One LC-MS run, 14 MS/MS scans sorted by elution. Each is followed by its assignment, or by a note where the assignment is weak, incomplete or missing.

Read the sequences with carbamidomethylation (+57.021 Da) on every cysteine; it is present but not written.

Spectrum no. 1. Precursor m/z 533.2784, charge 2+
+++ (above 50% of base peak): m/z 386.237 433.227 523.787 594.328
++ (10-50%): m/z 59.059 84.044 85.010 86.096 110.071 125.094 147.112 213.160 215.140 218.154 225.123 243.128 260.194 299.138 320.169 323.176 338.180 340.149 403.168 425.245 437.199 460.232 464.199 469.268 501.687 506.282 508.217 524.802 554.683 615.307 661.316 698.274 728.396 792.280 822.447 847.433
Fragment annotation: no ion series assigned
Best candidate: no peptide assigned
Precursor neutral mass: 1064.542 Da

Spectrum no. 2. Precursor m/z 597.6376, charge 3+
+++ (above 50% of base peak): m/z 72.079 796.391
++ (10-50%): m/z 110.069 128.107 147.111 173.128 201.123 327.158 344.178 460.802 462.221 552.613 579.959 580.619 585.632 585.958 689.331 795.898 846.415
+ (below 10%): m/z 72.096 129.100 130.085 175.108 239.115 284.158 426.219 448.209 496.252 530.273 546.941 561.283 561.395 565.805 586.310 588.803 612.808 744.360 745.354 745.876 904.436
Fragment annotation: no ion series assigned
Best candidate: no confident match
Precursor neutral mass: 1789.891 Da

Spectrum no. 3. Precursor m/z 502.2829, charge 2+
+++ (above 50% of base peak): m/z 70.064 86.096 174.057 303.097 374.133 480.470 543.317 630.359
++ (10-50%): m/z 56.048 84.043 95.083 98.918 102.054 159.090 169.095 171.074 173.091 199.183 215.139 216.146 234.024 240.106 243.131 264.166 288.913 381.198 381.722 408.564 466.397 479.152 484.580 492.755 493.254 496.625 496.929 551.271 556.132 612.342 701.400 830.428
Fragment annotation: no ion series assigned
Best candidate: no peptide assigned
Precursor neutral mass: 1002.551 Da

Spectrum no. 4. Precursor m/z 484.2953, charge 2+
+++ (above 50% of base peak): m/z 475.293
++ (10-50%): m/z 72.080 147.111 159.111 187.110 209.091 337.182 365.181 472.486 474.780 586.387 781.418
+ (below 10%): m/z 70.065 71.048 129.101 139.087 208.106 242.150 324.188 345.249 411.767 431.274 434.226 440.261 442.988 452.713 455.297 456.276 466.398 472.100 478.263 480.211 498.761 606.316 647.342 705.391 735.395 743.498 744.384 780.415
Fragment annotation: y_1 at 147.111 | y_3 at 345.249 | y_5 at 586.387 | y_1-H2O at 129.101 | y_4-H2O at 455.297 | y_4-NH3 at 456.276 | b_2-H2O at 208.106 | b_2-NH3 at 209.091 | b_4-NH3 at 365.181 | b_5-NH3 at 478.263 | b_6-NH3 at 606.316 | b_7-NH3 at 705.391 | parent-H2O²⁺ at 475.293 | LQ internal at 242.150 | Imm-P at 70.065 | Imm-V at 72.080
Best candidate: QPGVLQVVK (confidence 0.35)
Precursor neutral mass: 966.576 Da

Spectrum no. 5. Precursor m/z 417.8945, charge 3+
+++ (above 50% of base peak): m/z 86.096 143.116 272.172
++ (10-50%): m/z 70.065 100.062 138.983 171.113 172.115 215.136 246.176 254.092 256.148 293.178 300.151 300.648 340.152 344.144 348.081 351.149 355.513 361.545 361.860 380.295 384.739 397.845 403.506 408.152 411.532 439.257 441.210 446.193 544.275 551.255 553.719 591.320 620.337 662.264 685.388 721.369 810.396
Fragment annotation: no ion series assigned
Best candidate: not identified
Precursor neutral mass: 1250.662 Da

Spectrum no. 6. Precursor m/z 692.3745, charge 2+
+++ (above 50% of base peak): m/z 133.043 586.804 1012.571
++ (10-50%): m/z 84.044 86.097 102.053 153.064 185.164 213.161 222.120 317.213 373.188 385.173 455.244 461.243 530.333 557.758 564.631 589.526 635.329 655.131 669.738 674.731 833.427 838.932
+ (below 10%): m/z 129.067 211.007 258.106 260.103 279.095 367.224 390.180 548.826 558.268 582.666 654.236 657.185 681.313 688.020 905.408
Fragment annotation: no ion series assigned
Best candidate: unidentified
Precursor neutral mass: 1382.734 Da

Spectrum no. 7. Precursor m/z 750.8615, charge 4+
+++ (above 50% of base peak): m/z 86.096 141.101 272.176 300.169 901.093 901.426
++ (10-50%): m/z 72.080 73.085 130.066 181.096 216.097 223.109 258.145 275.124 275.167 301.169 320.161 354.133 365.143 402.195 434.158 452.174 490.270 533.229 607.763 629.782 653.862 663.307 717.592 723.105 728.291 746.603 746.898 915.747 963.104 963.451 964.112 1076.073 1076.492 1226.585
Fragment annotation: no ion series assigned
Best candidate: unknown
Precursor neutral mass: 2999.417 Da

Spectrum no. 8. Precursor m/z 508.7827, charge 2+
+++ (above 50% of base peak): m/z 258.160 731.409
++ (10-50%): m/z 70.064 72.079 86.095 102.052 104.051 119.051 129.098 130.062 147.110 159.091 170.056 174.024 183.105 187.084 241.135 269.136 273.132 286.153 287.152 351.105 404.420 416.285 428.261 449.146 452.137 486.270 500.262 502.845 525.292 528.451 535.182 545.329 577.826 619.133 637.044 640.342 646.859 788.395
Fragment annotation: y_1 at 147.110 | y_4 at 416.285 | y_5 at 545.329 | y_6 at 731.409 | b_2 at 286.153 | a_2 at 258.160 | parent-NH3²⁺ at 500.262 | Imm-V at 72.079 | Imm-L/I at 86.095 | Imm-W at 159.091
Best candidate: WVWEGVLK (confidence 0.70)
Precursor neutral mass: 1015.551 Da

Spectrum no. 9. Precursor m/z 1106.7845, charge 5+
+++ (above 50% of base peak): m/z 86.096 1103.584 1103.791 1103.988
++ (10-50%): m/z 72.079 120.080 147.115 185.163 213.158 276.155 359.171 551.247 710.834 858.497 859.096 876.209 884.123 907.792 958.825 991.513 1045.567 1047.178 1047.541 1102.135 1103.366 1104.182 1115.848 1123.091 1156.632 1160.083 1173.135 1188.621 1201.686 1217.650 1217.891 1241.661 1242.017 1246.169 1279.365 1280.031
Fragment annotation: no ion series assigned
Best candidate: not identified
Precursor neutral mass: 5528.886 Da

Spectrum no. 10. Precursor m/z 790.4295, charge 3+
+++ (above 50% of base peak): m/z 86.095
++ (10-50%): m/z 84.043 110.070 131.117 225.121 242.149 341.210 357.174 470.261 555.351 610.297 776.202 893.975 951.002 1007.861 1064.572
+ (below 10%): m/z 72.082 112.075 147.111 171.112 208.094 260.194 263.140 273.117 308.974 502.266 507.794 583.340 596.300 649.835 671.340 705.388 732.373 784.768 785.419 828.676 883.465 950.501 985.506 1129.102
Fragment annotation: no ion series assigned
Best candidate: no confident match
Precursor neutral mass: 2368.267 Da

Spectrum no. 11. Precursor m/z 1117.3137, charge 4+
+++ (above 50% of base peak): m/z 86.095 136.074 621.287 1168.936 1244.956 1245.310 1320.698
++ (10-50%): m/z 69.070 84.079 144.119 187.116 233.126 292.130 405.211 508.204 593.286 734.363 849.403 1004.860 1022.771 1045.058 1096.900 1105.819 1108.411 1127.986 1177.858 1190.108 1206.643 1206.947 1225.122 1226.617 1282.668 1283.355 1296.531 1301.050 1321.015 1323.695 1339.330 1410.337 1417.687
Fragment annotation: y_30³⁺ at 1096.900 | y_32³⁺ at 1168.936 | y_33³⁺ at 1206.643 | y_34³⁺ at 1244.956 | y_35³⁺ at 1282.668 | b_4 at 508.204 | b_5 at 621.287 | b_6 at 734.363 | b_7 at 849.403 | YQ internal at 292.130 | YQL internal at 405.211 | Imm-L/I at 86.095 | Imm-Y at 136.074
Best candidate: TDYQLIDISEDGFVSLLTDNGNTKDDLRLPTDEALLSQIK (confidence 0.60)
Precursor neutral mass: 4465.226 Da

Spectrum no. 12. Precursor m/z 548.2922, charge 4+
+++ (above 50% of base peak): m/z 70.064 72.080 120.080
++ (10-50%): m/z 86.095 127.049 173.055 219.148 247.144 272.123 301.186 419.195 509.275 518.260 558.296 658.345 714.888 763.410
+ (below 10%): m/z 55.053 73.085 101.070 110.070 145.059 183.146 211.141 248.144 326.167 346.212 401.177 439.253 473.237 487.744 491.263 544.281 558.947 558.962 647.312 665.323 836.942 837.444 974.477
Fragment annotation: no ion series assigned
Best candidate: no confident match
Precursor neutral mass: 2189.140 Da

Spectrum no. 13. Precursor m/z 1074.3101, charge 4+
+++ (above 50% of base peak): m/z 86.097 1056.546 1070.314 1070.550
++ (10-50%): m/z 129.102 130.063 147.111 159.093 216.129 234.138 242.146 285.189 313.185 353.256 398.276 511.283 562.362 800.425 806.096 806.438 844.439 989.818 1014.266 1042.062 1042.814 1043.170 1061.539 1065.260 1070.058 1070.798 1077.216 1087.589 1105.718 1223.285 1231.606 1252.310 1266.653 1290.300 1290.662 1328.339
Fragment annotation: no ion series assigned
Best candidate: no peptide assigned
Precursor neutral mass: 4293.211 Da

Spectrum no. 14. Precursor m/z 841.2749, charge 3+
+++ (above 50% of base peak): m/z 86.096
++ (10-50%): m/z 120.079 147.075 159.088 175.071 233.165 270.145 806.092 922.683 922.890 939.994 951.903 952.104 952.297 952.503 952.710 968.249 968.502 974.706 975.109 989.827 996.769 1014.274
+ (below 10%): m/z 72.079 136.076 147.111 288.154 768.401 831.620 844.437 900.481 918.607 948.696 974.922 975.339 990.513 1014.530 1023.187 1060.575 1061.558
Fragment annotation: no ion series assigned
Best candidate: no peptide assigned
Precursor neutral mass: 2520.803 Da

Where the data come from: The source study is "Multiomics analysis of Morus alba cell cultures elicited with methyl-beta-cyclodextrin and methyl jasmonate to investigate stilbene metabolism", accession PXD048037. Derived from Morus alba. The sample: material: suspension culture cells; extract: total protein, phenol extraction, tryptic digest; treatment: control (unelicited); time: 72 h. Protease used: trypsin. Acquisition: CID on 6550 iFunnel Q-TOF LC/MS.